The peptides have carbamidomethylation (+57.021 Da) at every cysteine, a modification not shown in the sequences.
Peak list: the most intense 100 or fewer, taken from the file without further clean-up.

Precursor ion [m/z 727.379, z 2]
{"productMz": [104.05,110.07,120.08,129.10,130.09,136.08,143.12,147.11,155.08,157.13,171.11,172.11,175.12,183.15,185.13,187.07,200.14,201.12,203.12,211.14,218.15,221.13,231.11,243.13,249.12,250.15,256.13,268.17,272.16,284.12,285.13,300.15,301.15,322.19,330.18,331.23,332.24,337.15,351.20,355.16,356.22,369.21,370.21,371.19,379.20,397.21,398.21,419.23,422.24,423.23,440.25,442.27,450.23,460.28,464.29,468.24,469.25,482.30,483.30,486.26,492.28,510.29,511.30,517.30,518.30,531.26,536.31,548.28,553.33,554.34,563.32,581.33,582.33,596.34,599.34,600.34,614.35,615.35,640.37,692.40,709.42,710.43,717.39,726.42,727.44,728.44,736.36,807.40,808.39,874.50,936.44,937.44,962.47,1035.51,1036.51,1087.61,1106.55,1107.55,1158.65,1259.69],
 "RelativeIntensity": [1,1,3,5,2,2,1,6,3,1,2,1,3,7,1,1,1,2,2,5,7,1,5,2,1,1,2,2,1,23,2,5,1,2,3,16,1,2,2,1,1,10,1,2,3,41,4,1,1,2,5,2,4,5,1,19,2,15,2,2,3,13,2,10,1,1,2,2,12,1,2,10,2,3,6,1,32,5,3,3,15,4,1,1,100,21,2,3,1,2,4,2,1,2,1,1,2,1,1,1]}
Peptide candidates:
1. FTVAVEASTPEFR, 0.90
Modifications: none | Molecular formula: C66H100N16O21 | Calculated mass: 1452.7249 Da | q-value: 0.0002 | Protein match: Nitronate monooxygenase (ncd-2, Q01284) | Position in protein: 255-267 | Species: Neurospora crassa | Stretches of unproven order: F1-T2, S8-T9, P10-E11
Fragment annotation:
ion	m/z
imm(F)	120.08
y1	175.12
a2	221.13
b2-H2O	231.11
b2	249.12
y2	322.19
b3-H2O	330.18
b4	419.23
y4-NH3	531.26
y4	548.28
y6	736.36
y7	807.40
y8	936.44
y8 13C	937.44
y9	1035.51
y9 13C	1036.51
y10	1106.55
y10 13C	1107.55

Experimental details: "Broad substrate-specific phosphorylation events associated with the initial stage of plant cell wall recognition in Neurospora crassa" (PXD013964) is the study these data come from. Origin (species): Neurospora crassa. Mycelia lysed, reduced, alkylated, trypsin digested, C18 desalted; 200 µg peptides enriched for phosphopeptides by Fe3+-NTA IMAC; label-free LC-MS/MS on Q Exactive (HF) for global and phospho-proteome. The sample: strain: FGSC 2489; genotype: wild type; medium: Vogel's salts, pre-grown on 2% sucrose; treatment: glucomannodextrins; dose: 2 mM; time: 2 minute. Cleavage enzyme: trypsin.